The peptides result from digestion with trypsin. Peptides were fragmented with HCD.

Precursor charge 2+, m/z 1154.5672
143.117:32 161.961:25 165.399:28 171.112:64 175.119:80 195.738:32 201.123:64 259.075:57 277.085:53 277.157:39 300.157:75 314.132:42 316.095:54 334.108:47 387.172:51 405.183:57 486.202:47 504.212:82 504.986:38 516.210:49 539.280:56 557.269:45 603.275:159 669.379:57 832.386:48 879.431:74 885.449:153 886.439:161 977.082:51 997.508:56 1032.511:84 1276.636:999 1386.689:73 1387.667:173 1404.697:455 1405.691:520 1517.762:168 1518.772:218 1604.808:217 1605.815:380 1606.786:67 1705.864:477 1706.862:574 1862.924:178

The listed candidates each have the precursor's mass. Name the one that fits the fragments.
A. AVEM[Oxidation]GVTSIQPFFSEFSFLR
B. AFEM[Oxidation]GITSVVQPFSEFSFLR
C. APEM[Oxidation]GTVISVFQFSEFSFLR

AVEM[Oxidation]GVTSIQPFFSEFSFLR, listed as A. Series b and y, matched ions: 13 for A, 5 for B and 6 for C.

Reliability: 99%
Peak annotations: b12 at 1276.636, y14 M+1 at 1706.862, b13-H2O at 1405.691, y14 at 1705.864, y11 at 1404.697, y13 M+1 at 1605.815, y12 M+1 at 1518.772, y13 at 1604.808, y11-NH3 at 1387.667, y12 at 1517.762, b9-H2O at 886.439, b6 at 603.275, y7 at 885.449, b10 at 1032.511, b5 at 504.212, y1 at 175.119, b3 at 300.157, y11-H2O at 1386.689, b2 at 171.112, int VT at 201.123, int EM[Oxidation]-H2O at 259.075, y5 at 669.379, int M[Oxidation]GVT at 405.183, b6-CH4SO at 539.280, int EM[Oxidation]G-H2O at 316.095, int EM[Oxidation] at 277.085, b5-H2O at 486.202, int EM[Oxidation]G at 334.108, a2 at 143.117